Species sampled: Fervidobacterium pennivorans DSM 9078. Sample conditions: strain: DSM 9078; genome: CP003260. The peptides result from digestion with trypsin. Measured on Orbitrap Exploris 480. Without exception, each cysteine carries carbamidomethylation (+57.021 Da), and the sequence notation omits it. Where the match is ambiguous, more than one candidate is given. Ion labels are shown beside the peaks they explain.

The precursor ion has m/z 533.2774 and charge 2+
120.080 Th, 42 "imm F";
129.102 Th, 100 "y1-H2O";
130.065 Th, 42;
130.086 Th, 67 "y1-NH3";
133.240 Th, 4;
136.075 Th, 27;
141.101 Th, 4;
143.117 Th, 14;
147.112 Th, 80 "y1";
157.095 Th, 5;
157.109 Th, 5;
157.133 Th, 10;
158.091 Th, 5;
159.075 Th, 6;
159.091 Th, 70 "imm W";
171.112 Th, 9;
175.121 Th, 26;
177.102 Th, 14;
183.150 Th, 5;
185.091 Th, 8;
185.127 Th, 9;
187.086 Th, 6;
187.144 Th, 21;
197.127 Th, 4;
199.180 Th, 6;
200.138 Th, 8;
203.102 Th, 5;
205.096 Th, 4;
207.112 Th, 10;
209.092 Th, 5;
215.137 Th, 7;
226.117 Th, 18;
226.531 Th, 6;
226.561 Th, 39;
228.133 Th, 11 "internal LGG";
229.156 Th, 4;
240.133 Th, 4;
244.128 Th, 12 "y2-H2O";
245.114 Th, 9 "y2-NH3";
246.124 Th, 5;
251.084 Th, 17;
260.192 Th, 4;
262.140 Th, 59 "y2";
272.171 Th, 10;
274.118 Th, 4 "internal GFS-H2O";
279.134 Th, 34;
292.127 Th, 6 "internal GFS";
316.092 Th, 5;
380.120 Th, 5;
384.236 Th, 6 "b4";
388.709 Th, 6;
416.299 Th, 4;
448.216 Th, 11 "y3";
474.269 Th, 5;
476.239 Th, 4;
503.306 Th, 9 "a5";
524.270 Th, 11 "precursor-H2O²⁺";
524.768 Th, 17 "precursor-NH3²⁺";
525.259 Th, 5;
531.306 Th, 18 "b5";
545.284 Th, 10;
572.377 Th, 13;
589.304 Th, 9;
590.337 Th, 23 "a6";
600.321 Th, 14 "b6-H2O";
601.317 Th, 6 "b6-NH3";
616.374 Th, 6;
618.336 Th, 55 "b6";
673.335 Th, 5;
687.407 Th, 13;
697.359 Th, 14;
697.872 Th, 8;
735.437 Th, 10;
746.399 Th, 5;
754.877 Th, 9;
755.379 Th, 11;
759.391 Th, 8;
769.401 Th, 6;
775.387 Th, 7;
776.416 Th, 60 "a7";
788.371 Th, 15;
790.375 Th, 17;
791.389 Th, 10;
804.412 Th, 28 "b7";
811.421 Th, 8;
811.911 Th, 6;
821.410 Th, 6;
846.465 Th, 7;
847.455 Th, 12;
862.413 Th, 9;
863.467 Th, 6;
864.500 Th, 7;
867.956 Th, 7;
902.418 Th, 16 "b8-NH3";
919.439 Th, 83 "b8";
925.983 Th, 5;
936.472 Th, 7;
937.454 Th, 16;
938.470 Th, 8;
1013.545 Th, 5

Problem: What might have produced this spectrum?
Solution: RLGGFSWDK (99%)

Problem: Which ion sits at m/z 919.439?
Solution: The ion b8 accounts for m/z 919.439: the first 8 residues (RLGGFSWD), charge 1+.

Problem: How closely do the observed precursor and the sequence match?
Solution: Taking 533.2774 as the calculated m/z, the error equals -0.1 ppm.

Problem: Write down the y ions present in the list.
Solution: y1, y2 and y3.